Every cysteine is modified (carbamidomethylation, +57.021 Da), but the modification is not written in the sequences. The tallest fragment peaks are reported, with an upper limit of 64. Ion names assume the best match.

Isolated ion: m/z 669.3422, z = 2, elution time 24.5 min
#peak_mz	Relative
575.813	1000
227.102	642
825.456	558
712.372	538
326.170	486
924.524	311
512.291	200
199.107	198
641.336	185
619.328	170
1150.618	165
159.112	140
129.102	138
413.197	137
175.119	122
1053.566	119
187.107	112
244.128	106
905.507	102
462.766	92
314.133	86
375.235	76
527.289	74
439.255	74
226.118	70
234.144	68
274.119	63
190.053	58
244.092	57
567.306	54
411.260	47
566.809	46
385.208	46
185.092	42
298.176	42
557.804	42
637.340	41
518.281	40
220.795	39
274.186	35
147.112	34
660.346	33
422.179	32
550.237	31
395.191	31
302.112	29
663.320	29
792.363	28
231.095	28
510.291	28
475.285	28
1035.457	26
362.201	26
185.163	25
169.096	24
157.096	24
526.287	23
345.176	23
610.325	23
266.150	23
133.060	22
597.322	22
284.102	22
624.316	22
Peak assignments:
y1-H2O 129.10
y8 905.51
y2 234.14
b1 190.05
precursor-CH4SO++ 637.34
y1 147.11
y4 475.29
y3 362.20
y3-NH3 345.18
Likeliest peptide: [Acetyl]-M[Oxidation]DKPSFVIQSK (0.90)
PTMs: acetylation on the N-terminus and oxidation on M1
Chemical formula: C59H96N14O19S
Backbone bonds with an ion: 6 of 10
Order not shown by the fragments: D2-K3, P4-V7
Apparently also in the isolation window: VSPEVIAEHTVR [z=2] - y1 175.12, b2 187.11, y2 274.19, y3 375.24, y4 512.29, y5 641.34, y6 712.37, y7 825.46, y8 924.52, y9 1053.57, y10 1150.62

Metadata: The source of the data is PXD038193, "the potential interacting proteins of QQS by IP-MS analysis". Taxonomy: Arabidopsis thaliana. Conditions of this sample: material: anthers; time: flower stage 12-15; genotype: wild type; extract: anti-FLAG immunoprecipitation. Protein digestion was performed with trypsin. These are HCD spectra acquired on LTQ.